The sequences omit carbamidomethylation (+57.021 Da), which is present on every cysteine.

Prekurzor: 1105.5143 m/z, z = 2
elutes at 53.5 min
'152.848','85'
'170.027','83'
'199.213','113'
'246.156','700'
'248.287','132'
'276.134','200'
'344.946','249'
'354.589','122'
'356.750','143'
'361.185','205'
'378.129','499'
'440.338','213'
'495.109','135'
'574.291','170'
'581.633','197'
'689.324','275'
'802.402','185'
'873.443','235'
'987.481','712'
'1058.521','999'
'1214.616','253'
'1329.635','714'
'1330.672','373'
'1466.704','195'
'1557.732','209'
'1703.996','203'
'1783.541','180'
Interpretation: DDFFQNLDGVANALDNVDAR as its M+1 isotope (confidence 0.90)
Modified residues: none; Elemental formula: C94H141N27O35; Theoretical neutral mass: 2208.0083 Da; Explained intensity: 66%; Backbone bonds with an ion: 11 of 19; Protein: Ubiquitin-like modifier-activating enzyme 1 (UBA1, P22314); Observed mass: 2209.014 Da (M+1 peak)
Assigned peaks:
1058.52: y10
1329.64: y13
987.48: y9
246.16: y2
378.13: b3
689.32: y6
1214.62: y12
873.44: y8
361.19: y3
276.13: int FQ
802.40: y7
574.29: y5

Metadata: The origin of the sample is Homo sapiens. Deep proteome profiling of two hepatocellular carcinoma cell lines, Hep3B and MHCC97H, for the Chinese Human Proteome Project covering chromosomes 1, 8 and 20. Each cell line lysate was digested and separated into 24 fractions, and each was analysed in two technical replicates. Experimental condition: run type: fraction series; strain: MHCC97H; material: cells; health: hepatocellular carcinoma; method: Q Exactive, data-dependent LC-MS/MS; fraction: fraction 8. Precursor fragmentation: HCD.